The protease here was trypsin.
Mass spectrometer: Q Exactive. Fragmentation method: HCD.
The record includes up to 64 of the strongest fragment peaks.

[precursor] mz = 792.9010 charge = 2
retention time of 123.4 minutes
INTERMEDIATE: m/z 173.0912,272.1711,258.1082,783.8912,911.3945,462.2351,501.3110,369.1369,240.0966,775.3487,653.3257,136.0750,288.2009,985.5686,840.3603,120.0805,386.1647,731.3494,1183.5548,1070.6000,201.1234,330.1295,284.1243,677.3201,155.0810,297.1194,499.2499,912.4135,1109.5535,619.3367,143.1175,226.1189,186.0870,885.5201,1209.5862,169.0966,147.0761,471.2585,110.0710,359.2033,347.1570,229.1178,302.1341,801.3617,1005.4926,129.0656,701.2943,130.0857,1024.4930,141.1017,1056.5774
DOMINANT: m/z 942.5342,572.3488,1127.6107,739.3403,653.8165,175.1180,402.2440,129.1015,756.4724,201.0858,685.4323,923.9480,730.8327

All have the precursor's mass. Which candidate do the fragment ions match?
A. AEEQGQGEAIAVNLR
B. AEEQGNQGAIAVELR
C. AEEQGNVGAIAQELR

Answer A: AEEQGQGEAIAVNLR. b and y ion matches: 14 for A, 6 for B and 6 for C.

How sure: near certain
Fragment ions: 173.0912 a2; 175.1180 y1; 186.0870 internal-QG; 201.0858 b2; 240.0966 internal-EQ-H2O; 258.1082 internal-EQ; 288.2009 y2; 302.1341 a3; 330.1295 b3; 386.1647 internal-QGEA; 402.2440 y3; 501.3110 y4; 572.3488 y5; 619.3367 y12-H2O 2+; 685.4323 y6; 756.4724 y7; 783.8912 parent-H2O 2+; 885.5201 y8; 942.5342 y9; 1070.6000 y10; 1127.6107 y11; 1183.5548 b12